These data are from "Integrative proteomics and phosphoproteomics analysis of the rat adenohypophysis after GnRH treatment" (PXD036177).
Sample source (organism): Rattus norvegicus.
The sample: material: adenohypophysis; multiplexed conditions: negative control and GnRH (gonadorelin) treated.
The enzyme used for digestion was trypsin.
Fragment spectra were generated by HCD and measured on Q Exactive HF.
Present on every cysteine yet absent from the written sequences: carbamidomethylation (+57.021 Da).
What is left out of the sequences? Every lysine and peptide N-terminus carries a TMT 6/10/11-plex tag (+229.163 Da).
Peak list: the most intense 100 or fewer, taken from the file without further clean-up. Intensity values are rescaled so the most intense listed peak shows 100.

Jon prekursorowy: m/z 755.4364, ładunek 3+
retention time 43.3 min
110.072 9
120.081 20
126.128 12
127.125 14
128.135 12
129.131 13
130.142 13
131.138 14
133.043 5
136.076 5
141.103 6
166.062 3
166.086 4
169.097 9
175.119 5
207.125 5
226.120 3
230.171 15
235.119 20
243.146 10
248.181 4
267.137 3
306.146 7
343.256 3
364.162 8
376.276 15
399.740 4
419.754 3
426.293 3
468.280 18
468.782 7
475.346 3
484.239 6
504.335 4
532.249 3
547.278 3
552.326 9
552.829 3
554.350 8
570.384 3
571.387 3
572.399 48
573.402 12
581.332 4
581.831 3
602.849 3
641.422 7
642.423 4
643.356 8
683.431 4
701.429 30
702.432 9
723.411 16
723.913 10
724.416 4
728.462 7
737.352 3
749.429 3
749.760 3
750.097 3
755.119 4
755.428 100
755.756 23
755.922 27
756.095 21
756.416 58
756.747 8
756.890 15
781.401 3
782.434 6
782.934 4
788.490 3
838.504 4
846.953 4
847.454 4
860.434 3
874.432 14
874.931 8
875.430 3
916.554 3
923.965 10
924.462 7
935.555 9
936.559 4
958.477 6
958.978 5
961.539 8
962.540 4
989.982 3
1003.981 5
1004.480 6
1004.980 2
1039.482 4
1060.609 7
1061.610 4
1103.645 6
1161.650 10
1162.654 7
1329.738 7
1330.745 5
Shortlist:
- PVQFPYVTPAPHEPVK 99%
Modifications: only the fixed ones; Error: +4.5 ppm; Bonds covered: 11 of 15; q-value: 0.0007; From protein: E3 ubiquitin-protein ligase MGRN1 (Mgrn1, Q5XIQ4); Protein positions: 68-83; Stretches of unproven order: P1-V2, F4-Y6, P9-A10
Peak labels:
110.072  immonium H
120.081  immonium F
126.128  reporter
127.125  reporter
128.135  reporter
129.131  reporter
130.142  reporter
131.138  reporter
136.076  immonium Y
141.103  PA-CO internal
169.097  PA internal
207.125  PH-CO internal
230.171  tag ion
235.119  PH internal
364.162  PHE internal
376.276  y1
419.754  y5^2
426.293  b2
468.280  y6^2
468.782  y6^2 M+1
475.346  y2
532.249  PAPHE internal
552.326  y8^2
552.829  y8^2 M+1
554.350  b3
572.399  y3
573.402  y3 M+1
602.849  y9^2
683.431  y4-H2O
749.429  precursor-H2O^3
749.760  precursor-H2O^3 M+1
750.097  precursor-H2O^3 M+2
782.434  b12^2
782.934  b12^2 M+1
838.504  y5
846.953  b13^2
847.454  b13^2 M+1
935.555  y6
936.559  y6 M+1
961.539  b6
962.540  b6 M+1
1060.609  b7
1061.610  b7 M+1
1103.645  y8
1161.650  b8
1162.654  b8 M+1
1329.738  b10
1330.745  b10 M+1